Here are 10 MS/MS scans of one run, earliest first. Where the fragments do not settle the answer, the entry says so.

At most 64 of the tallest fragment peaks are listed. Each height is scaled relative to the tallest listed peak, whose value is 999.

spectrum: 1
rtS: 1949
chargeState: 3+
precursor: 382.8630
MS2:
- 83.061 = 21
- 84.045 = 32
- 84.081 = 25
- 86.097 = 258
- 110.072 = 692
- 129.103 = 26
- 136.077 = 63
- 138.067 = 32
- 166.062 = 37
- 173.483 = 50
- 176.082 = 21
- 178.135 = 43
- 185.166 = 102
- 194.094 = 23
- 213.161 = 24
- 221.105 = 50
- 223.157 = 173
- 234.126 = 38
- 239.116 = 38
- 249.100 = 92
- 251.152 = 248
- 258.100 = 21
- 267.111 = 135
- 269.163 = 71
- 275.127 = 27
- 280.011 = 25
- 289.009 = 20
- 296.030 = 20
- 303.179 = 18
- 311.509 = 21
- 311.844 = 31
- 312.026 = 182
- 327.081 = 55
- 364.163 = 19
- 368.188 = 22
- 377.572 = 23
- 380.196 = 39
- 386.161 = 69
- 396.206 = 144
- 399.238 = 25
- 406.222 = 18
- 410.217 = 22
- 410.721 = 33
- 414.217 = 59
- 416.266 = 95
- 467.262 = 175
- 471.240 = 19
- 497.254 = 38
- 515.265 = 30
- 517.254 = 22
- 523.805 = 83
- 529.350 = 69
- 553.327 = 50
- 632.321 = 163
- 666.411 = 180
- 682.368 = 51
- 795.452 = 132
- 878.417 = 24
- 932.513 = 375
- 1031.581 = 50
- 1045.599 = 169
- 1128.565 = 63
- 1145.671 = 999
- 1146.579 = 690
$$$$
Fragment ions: 269.163 -> y(2); 406.222 -> y(3); 632.321 -> y(5); 251.152 -> b(2); 414.217 -> b(3); 515.265 -> b(4); 878.417 -> b(7); 517.254 -> y(4)-18; 396.206 -> b(3)-18; 497.254 -> b(4)-18; 223.157 -> a(2); 1146.579 -> prec; 364.163 -> internal-PEH; 84.045 -> imm(E-18); 86.097 -> imm(L/I); 110.072 -> imm(H); 136.077 -> imm(Y)
Potential peptides:
1. HLYTPEHHL (confidence 99%)
Modifications: none
Calculated monoisotopic mass: 1145.5618 Da
Bond coverage: 5 of 8
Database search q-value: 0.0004
Precursor neutral mass: 1145.567 Da
Order not shown by the fragments: H1-L2, P5-E6, H8-L9
Probably co-isolated: VLHEHIQRL, charge 3, m/z 382.23; its peaks: 213.161 -> b(2); 416.266 -> y(3); 529.350 -> y(4); 666.411 -> y(5); 795.452 -> y(6); 932.513 -> y(7); 1045.599 -> y(8)

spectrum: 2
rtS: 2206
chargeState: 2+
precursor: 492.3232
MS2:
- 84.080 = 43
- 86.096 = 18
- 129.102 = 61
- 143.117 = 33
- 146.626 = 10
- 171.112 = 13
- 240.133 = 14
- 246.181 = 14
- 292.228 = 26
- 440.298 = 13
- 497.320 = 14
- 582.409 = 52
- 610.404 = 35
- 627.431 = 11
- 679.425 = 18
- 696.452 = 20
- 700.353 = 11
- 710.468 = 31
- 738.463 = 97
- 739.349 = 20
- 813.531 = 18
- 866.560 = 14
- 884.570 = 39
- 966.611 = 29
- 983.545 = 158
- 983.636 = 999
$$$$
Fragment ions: 246.181 -> y(2); 813.531 -> y(7); 171.112 -> b(2); 440.298 -> b(4); 497.320 -> b(5); 610.404 -> b(6); 738.463 -> b(7); 866.560 -> b(8); 143.117 -> a(2); 582.409 -> a(6); 710.468 -> a(7); 983.636 -> prec; 84.080 -> imm(K-17); 86.096 -> imm(L/I)
Potential peptides:
1. AVLRGIQKV (confidence 90%)
Modifications: none
Calculated monoisotopic mass: 982.6287 Da
Bond coverage: 6 of 8
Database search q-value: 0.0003
Precursor neutral mass: 982.632 Da
Order not shown by the fragments: A1-V2, L3-R4

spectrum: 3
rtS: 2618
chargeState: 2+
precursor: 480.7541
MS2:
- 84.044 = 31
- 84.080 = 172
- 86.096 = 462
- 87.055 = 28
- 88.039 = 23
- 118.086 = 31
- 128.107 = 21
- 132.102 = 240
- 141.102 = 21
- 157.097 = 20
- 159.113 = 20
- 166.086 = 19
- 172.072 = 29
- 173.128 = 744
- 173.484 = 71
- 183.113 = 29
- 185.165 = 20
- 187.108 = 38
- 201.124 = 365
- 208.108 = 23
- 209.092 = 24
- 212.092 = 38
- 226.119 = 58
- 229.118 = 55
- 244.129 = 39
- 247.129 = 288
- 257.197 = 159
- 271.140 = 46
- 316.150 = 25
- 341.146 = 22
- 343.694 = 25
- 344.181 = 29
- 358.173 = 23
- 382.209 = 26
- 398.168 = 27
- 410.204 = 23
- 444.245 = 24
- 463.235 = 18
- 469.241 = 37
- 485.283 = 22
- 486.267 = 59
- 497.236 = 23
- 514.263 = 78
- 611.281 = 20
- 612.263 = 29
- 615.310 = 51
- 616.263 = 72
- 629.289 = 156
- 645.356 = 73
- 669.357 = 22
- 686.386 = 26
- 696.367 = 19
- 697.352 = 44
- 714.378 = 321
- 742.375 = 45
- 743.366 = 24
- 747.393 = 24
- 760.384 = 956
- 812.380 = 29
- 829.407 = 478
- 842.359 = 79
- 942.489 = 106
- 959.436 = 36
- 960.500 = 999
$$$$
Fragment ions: 132.102 -> y(1); 247.129 -> y(2); 645.356 -> y(6); 760.384 -> y(7); 201.124 -> b(2); 316.150 -> b(3); 444.245 -> b(4); 615.310 -> b(6); 714.378 -> b(7); 829.407 -> b(8); 229.118 -> y(2)-18; 742.375 -> y(7)-18; 183.113 -> b(2)-18; 696.367 -> b(7)-18; 697.352 -> b(7)-17; 812.380 -> b(8)-17; 173.128 -> a(2); 686.386 -> a(7); 960.500 -> prec; 157.097 -> internal-GV; 172.072 -> internal-NG; 244.129 -> internal-DK; 271.140 -> internal-NGV; 358.173 -> internal-DKN; 84.080 -> imm(K-17); 86.096 -> imm(L/I); 87.055 -> imm(N); 88.039 -> imm(D)
Potential peptides:
1. SLDKNGVDL (confidence 99%)
Modifications: none
Calculated monoisotopic mass: 959.4924 Da
Bond coverage: 6 of 8
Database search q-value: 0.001
Precursor neutral mass: 959.494 Da
Order not shown by the fragments: S1-L2, N5-G6

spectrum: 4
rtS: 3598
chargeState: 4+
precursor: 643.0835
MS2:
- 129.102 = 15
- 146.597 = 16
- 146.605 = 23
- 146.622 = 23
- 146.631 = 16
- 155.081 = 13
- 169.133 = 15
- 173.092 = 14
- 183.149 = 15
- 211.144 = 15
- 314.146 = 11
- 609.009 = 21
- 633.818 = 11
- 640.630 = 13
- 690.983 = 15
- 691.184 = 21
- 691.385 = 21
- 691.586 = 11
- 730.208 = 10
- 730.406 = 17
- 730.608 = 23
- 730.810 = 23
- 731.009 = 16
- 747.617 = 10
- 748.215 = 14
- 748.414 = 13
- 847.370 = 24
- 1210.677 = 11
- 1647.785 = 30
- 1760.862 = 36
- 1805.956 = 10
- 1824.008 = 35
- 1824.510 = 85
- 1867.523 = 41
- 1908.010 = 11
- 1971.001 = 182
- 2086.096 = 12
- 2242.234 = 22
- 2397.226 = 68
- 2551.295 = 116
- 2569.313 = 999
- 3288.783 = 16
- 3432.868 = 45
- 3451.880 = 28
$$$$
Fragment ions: 1647.785 -> y(14); 1760.862 -> y(15); 1971.001 -> y(17); 2397.226 -> y(21); 173.092 -> b(2); 730.406 -> b(14)(2+); 155.081 -> b(2)-18; 2569.313 -> prec
Potential peptides:
1. ATANQIPIISAEHLTSHKYVTQM(+15.99) (confidence 60%)
2. another sequence or form (confidence 40%)
Precursor neutral mass: 2568.305 Da

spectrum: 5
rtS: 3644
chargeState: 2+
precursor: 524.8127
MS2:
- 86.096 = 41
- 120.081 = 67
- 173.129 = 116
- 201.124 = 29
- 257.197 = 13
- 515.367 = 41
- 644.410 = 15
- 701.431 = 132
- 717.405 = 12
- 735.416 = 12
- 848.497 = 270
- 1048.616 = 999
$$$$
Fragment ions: 515.367 -> y(4); 644.410 -> y(5); 701.431 -> y(6); 848.497 -> y(7); 201.124 -> b(2); 173.129 -> a(2); 1048.616 -> prec; 86.096 -> imm(L/I); 120.081 -> imm(F)
Potential peptides:
1. SLFGEVRKL (confidence 99%)
Modifications: none
Calculated monoisotopic mass: 1047.6077 Da
Bond coverage: 4 of 8
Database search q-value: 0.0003
Precursor neutral mass: 1047.611 Da
Order not shown by the fragments: S1-L2, V6-L9

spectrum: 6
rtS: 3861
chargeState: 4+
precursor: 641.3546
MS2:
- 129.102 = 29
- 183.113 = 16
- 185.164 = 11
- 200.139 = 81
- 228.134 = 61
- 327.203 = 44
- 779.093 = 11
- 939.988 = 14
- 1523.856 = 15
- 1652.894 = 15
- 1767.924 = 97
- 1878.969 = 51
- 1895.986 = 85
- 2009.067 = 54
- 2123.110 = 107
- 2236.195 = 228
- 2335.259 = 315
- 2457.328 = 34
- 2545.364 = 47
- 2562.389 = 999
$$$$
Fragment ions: 1523.856 -> y(14); 1652.894 -> y(15); 1767.924 -> y(16); 1895.986 -> y(17); 2009.067 -> y(18); 2123.110 -> y(19); 2236.195 -> y(20); 2335.259 -> y(21); 779.093 -> y(21)(3+); 228.134 -> b(2); 327.203 -> b(3); 129.102 -> y(1)-18; 1878.969 -> y(17)-17; 939.988 -> y(17)-17(2+); 200.139 -> a(2); 2562.389 -> prec
Potential peptides:
1. NLVLNLQDESFTRGSDSLIKGKK (confidence 90%)
Modifications: none
Calculated monoisotopic mass: 2561.3813 Da
Bond coverage: 8 of 22
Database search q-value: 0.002
Precursor neutral mass: 2561.389 Da
Order not shown by the fragments: N1-L2, S10-K23

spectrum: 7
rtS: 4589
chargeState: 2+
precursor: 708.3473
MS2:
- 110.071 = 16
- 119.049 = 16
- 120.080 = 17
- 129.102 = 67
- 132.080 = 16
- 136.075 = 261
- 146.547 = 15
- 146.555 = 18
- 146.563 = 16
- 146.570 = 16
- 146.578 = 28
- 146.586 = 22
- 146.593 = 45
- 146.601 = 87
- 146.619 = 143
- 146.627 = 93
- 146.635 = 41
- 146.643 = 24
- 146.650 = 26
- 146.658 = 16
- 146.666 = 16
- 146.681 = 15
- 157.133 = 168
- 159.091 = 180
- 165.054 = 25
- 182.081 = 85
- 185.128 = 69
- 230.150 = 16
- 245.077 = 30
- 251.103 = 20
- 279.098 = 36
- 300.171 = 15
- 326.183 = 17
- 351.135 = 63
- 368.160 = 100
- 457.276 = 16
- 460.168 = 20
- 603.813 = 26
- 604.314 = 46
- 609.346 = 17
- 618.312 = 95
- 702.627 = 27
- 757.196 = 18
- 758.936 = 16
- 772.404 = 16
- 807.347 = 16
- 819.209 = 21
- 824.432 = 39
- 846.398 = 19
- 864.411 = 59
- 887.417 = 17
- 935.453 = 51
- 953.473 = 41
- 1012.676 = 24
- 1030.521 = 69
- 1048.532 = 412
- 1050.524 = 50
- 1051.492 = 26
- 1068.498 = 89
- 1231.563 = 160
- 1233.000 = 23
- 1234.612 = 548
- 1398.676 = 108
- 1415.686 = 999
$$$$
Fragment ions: 182.081 -> y(1); 368.160 -> y(2); 824.432 -> y(6); 953.473 -> y(7); 1068.498 -> y(8); 1231.563 -> y(9); 185.128 -> b(2); 807.347 -> b(7); 935.453 -> b(8); 1048.532 -> b(9); 1234.612 -> b(10); 1030.521 -> b(9)-18; 157.133 -> a(2); 1415.686 -> prec; 230.150 -> internal-TK; 245.077 -> internal-DE; 251.103 -> internal-YD-28; 279.098 -> internal-YD; 300.171 -> internal-LW; 457.276 -> internal-NTKL; 460.168 -> internal-DENT; 136.075 -> imm(Y); 159.091 -> imm(W)
Potential peptides:
1. ALYDENTKLWY (confidence 99%)
Modifications: none
Calculated monoisotopic mass: 1414.6769 Da
Bond coverage: 8 of 10
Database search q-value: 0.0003
Precursor neutral mass: 1414.680 Da
Order not shown by the fragments: A1-L2, N6-T7

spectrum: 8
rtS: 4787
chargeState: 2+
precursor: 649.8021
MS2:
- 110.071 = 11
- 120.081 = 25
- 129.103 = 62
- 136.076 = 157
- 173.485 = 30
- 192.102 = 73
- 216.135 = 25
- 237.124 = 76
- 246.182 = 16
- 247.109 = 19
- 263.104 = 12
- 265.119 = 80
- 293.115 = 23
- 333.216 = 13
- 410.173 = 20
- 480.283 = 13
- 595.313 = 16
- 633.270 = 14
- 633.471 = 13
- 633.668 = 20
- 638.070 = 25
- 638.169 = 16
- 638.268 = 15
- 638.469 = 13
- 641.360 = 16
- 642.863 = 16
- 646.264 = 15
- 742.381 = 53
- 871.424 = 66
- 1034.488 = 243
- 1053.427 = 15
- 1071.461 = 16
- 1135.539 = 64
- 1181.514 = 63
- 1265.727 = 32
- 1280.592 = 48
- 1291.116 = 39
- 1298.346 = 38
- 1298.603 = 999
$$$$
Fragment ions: 246.182 -> y(2); 333.216 -> y(3); 480.283 -> y(4); 595.313 -> y(5); 742.381 -> y(6); 871.424 -> y(7); 1034.488 -> y(8); 1135.539 -> y(9); 265.119 -> b(2); 1053.427 -> b(8); 1181.514 -> b(9); 247.109 -> b(2)-18; 410.173 -> b(3)-18; 237.124 -> a(2); 1298.603 -> prec; 120.081 -> imm(F); 136.076 -> imm(Y)
Potential peptides:
1. YTYEFDFSKV (confidence 99%)
Modifications: none
Calculated monoisotopic mass: 1297.5867 Da
Bond coverage: 9 of 9
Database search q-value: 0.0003
Precursor neutral mass: 1297.590 Da
Order not shown by the fragments: none

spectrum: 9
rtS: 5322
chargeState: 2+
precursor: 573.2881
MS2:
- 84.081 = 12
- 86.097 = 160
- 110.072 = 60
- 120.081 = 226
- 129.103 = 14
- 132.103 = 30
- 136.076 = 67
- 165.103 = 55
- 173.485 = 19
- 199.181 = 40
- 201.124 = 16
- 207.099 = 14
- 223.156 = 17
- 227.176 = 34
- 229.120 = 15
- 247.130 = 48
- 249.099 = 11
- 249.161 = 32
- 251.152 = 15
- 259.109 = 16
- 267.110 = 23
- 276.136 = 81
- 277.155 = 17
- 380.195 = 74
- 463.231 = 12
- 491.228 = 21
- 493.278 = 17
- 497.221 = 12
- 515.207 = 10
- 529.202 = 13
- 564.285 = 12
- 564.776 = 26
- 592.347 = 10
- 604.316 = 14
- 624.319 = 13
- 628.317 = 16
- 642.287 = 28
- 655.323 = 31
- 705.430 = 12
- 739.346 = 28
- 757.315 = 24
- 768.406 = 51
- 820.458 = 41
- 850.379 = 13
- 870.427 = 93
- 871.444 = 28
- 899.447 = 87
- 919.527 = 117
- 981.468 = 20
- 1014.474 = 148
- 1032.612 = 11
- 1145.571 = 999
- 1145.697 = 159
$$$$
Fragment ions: 132.103 -> y(1); 247.130 -> y(2); 628.317 -> y(5); 276.136 -> b(2); 655.323 -> b(5); 768.406 -> b(6); 899.447 -> b(7); 1014.474 -> b(8); 229.120 -> y(2)-18; 739.346 -> y(6)-18; 981.468 -> y(8)-17; 259.109 -> b(2)-17; 564.285 -> prec-18(2+); 564.776 -> prec-17(2+); 1145.571 -> prec; 380.195 -> internal-LEH; 493.278 -> internal-LEHI; 497.221 -> internal-HIMD; 86.097 -> imm(L/I); 110.072 -> imm(H); 120.081 -> imm(F)
Potential peptides:
1. FQLEHIMDL (confidence 99%)
Modifications: none
Calculated monoisotopic mass: 1144.5587 Da
Bond coverage: 6 of 8
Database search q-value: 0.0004
Precursor neutral mass: 1144.562 Da
Order not shown by the fragments: F1-Q2, L3-E4
Probably co-isolated: ILVDIFQVKA, charge 2, m/z 573.35; its peaks: 227.176 -> b(2); 592.347 -> y(5); 705.430 -> y(6); 820.458 -> y(7); 919.527 -> y(8); 1032.612 -> y(9)

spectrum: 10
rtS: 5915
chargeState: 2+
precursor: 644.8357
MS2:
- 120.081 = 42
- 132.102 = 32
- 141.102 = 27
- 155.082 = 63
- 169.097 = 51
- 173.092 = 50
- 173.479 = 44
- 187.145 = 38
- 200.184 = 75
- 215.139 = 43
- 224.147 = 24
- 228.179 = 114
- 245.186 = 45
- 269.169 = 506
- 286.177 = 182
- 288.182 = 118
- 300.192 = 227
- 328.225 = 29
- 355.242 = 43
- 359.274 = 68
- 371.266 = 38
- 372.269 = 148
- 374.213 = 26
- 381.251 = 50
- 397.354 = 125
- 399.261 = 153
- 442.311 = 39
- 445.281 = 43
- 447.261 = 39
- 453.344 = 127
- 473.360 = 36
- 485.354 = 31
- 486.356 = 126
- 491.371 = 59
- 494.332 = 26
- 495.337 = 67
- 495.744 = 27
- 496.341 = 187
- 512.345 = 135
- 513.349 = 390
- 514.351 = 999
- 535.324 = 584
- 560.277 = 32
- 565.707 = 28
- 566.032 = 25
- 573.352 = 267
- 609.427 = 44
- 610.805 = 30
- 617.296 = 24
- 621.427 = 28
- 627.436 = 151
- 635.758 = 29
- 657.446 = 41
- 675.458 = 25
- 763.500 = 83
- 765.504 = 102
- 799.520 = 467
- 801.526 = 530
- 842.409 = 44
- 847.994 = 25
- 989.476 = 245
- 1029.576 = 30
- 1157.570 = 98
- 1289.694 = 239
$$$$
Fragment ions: 132.102 -> y(1); 300.192 -> y(3); 447.261 -> y(4); 374.213 -> b(3); 560.277 -> b(5); 617.296 -> b(6); 842.409 -> b(8); 989.476 -> b(9); 1157.570 -> b(11); 120.081 -> imm(F)
Potential peptides:
1. M(+15.99)LLDAGPQFPAI (confidence 90%)
Modifications: oxidation on M1
Calculated monoisotopic mass: 1287.6533 Da
Bond coverage: 6 of 11
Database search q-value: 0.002
Precursor neutral mass: 1287.657 Da
Order not shown by the fragments: M1-L3, D4-A5, P7-Q8, P10-A11

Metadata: The sample was taken from Homo sapiens. Experimental condition: run type: fraction series; strain: SK-N-MC expressing HLA-A*02:01; material: cells; health: Ewing sarcoma; treatment: untreated; extract: HLA class I peptides (bb7.2 immunoprecipitation); fraction: 6. These are peptides measured without any protease digest. The mass spectrometer was Orbitrap Fusion.